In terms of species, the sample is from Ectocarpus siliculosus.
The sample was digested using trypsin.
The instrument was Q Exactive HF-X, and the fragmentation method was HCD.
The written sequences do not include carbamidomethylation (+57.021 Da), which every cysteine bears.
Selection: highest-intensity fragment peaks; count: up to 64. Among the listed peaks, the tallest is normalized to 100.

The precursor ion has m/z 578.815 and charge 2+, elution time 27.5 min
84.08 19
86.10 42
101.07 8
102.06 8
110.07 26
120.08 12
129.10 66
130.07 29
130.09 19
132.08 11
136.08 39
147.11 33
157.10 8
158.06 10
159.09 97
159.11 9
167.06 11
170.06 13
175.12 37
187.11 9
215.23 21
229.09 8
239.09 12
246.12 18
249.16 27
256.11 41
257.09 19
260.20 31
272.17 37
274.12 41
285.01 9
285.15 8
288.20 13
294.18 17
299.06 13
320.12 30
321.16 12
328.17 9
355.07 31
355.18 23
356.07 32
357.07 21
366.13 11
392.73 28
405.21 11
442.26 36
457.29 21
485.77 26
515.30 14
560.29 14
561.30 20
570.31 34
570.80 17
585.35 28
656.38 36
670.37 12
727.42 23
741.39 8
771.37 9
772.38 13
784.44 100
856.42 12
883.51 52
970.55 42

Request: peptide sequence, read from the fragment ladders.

The precursor appears at m/z 578.815 with charge 2+; its neutral mass is 1155.615 Da.

In the y series, reading runs from the C-terminus and begins at water plus a proton (19.018):
y1 175.12: +156.10 = R
y2 272.17: +97.05 = P
y4 457.29: +185.12 = a gap (could be G + K, in either order)
y5 585.35: +128.06 = Q
y6 656.38: +71.03 = A
y7 727.42: +71.04 = A
y8 784.44: +57.02 = G
y9 883.51: +99.07 = V
y10 970.55: +87.04 = S
MH+ - last y ion: 186.07 = W

That gives WSVGAAQ[gap 185.12]PR; these steps do not settle the rest.

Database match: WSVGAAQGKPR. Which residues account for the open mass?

185.12: GK, 185.116 by calculation
The peptide's calculated mass is 1155.615 Da.

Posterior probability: 99%
Peak identities: 84.08 is imm(K-NH3), 101.07 is imm(Q), 129.10 is internal VG-CO, 157.10 is internal VG, 159.09 is imm(W), 159.11 is internal SV-CO, 175.12 is y1, 187.11 is internal SV, 246.12 is a2, 256.11 is b2-H2O, 272.17 is y2, 274.12 is b2, 355.18 is b3-H2O, 392.73 is y8++, 442.26 is y9++, 457.29 is y4, 485.77 is y10++, 570.31 is precursor-NH3++, 585.35 is y5, 656.38 is y6, 727.42 is y7, 784.44 is y8, 883.51 is y9, 970.55 is y10